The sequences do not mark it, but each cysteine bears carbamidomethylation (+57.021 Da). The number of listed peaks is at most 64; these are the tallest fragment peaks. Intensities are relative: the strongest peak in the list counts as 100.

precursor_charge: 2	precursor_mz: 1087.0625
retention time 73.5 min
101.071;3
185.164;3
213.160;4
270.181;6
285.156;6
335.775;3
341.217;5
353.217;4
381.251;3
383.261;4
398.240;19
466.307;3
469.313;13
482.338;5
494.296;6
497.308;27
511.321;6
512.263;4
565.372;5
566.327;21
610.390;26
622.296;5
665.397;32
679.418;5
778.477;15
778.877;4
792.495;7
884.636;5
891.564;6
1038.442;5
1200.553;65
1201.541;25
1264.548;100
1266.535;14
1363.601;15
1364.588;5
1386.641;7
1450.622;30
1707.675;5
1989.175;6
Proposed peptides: {"VIQGVLLSVPEATEDVNSM(ox)R": "99%"}
Theoretical neutral mass: 2172.1096 Da | Matched intensity: 67%
Labelled peaks:
imm(Q)	101.071
a2	185.164
b2	213.160
internal GVL	270.181
internal QGV	285.156
b3	341.217
internal GVLL	383.261
b4	398.240
a5	469.313
b5	497.308
b6	610.390
y5	622.296
b8-H2O	792.495
b9-H2O	891.564
y9	1038.442
y11-CH4SO	1200.553
y11	1264.548
y12	1363.601
y13-CH4SO	1386.641
y13	1450.622

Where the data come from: Taxon: Drosophila melanogaster. enzyme=trypsin. Tandem mass spectra were obtained on Q Exactive.